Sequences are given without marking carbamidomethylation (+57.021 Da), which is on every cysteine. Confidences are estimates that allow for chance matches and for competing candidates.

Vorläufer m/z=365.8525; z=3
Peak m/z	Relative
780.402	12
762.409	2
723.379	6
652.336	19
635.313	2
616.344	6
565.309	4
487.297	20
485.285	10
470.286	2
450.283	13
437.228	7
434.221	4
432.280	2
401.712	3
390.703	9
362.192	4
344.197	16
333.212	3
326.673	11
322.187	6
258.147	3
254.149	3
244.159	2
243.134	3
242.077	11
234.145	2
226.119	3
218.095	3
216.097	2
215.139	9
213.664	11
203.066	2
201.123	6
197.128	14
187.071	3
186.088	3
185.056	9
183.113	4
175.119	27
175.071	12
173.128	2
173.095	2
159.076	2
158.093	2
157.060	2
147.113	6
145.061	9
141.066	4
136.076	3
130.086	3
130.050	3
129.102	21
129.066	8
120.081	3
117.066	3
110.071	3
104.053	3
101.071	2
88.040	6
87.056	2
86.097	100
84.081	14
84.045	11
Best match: IDSGASDKFR, probability 99%
Formula: C46H74N14O17; Error: +0.0 ppm; Matched intensity: 59%; Backbone bonds with an ion: 8 of 9; Protein match: Cadherin domain-containing protein (DPMN_035204, A0A9D4MA46); Species: Dreissena polymorpha
Interpreted peaks:
86.097	immonium L/I
175.119	y1
652.336	y5
84.081	immonium K-NH3
450.283	y3
780.402	y7
175.071	int. DS-CO
326.673	y5^2
390.703	y7^2
185.056	int. DS-H2O
145.061	int. SG
129.066	int. GA
322.187	y2
201.123	a2
723.379	y6
88.040	immonium D
362.192	y6^2
565.309	y4
141.066	int. AS-H2O
434.221	y8^2
117.066	int. SG-CO
120.081	immonium F
216.097	int. SGA
159.076	int. AS
101.071	int. GA-CO
203.066	int. DS
158.093	y1-NH3
635.313	y5-NH3

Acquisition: Sample from Dreissena polymorpha. The digest was prepared with trypsin. MS/MS acquired on Q Exactive HF.